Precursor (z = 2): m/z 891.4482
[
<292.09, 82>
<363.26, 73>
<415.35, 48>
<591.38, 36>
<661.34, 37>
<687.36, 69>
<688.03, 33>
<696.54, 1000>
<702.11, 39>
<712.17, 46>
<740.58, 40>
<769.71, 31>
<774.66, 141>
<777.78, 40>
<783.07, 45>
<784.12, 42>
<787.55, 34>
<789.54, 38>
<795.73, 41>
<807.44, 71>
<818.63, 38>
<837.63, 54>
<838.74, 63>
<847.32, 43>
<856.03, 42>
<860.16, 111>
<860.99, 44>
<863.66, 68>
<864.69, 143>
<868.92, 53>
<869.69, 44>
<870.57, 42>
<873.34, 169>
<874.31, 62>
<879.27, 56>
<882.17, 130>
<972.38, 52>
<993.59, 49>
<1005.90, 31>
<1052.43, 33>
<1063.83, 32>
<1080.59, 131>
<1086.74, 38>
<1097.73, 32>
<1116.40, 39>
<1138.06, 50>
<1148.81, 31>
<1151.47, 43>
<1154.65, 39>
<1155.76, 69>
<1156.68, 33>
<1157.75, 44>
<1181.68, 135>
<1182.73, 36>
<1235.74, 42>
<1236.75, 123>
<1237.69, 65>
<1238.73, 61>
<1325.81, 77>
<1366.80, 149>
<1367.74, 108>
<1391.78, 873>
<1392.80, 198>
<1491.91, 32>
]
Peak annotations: b3 at 292.09, a4 at 363.26, y11(2+) at 591.38, y13(2+) at 696.54, y15(2+) at 774.66, b8 at 789.54, y7 at 807.44, prec-18(2+) at 882.17, y9 at 993.59, y10 at 1080.59, y11 at 1181.68, y11 isotope at 1182.73, b12-18 at 1235.74, y13 at 1391.78, y13 isotope at 1392.80, b14 at 1491.91
Peptide: SFGVPLTSVSFMTHGSK [almost certain]
Modified residues: none
Calculated mass: 1780.8818 Da
Mass error: +0.0 ppm
Explained intensity: 53%
Bond coverage: 8 of 16
Taxon: Staphylococcus aureus
Measured neutral mass: 1780.882 Da

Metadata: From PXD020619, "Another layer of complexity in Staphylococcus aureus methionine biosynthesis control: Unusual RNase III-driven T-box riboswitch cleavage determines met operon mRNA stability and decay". Organism(s): Staphylococcus aureus subsp. aureus str. Newman. Digestion of the proteins employed trypsin. Method used for fragmentation: CID. Fragment masses are of low resolution, good to about 0.5 m/z.